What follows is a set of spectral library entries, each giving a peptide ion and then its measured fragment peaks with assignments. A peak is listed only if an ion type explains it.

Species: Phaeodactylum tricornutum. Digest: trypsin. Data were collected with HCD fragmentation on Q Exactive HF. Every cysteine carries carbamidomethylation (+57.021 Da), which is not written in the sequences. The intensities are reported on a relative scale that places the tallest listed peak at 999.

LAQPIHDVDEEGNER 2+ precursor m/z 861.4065
101.071 999 imm Q
110.072 593 imm H
157.134 168 a(2)
175.119 587 y(1)
185.129 104 b(2)
313.188 182 b(3)
475.226 157 y(4)
600.250 845 y(10)^2+
705.319 172 y(12)^2+
705.815 198 y(12)^2+ 13C
733.309 455 y(6)
760.336 230 y(13)-H2O^2+
848.337 534 y(7)
947.405 497 y(8)
1062.436 785 y(9)
1199.498 870 y(10)
1409.617 609 y(12)
Assignment confidence: very strong

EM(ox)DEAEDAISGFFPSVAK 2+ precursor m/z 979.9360
120.081 282 imm F
129.102 118 y(1)-H2O
130.086 58 y(1)-NH3
147.113 103 y(1)
213.088 76 b(2)-CH4SO
218.150 79 y(2)
259.075 235 b(2)-H2O
277.085 74 b(2)
284.160 82 internal PSV
292.129 74 internal SGF
316.114 303 internal DEA
317.219 57 y(3)
355.197 103 internal PSVA
374.103 425 b(3)-H2O
501.303 999 y(5)
503.142 103 b(4)-H2O
574.177 107 b(5)-H2O
648.375 189 y(6)
852.456 224 y(8)
939.488 227 y(9)
1052.582 70 y(10)
Assignment confidence: very strong

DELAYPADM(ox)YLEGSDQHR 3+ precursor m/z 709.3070
101.071 134 imm Q
102.055 148 imm E
136.076 725 imm Y
175.119 534 y(1)
217.081 524 a(2)
245.074 999 b(2)
284.124 280 internal PAD
334.105 111 internal ADM(ox)
358.160 473 b(3)
429.197 69 b(4)
431.159 407 internal PADM(ox)
440.234 255 y(3)
699.314 367 y(6)
735.832 112 y(13)-CH4SO^2+
767.827 115 y(13)^2+
768.324 150 y(13)^2+ 13C
828.354 309 y(7)
941.447 306 y(8)
1104.503 194 y(9)
Assignment confidence: very strong

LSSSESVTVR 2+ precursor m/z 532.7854
102.056 20 imm E
158.093 35 y(1)-NH3
173.128 999 a(2)
175.119 180 y(1)
183.113 25 b(2)-H2O
189.087 82 internal SE-CO
199.071 22 internal SE-H2O
201.123 201 b(2)
217.082 77 internal SE
257.160 39 y(2)-NH3
270.143 54 b(3)-H2O
274.187 32 y(2)
286.106 22 internal SSE-H2O
288.156 26 b(3)
304.115 26 internal SSE
357.179 20 b(4)-H2O
375.188 20 b(4)
474.306 45 y(4)
561.336 81 y(5)
759.398 21 y(7)-H2O
777.411 125 y(7)
846.429 102 y(8)-H2O
864.442 581 y(8)
Assignment confidence: very strong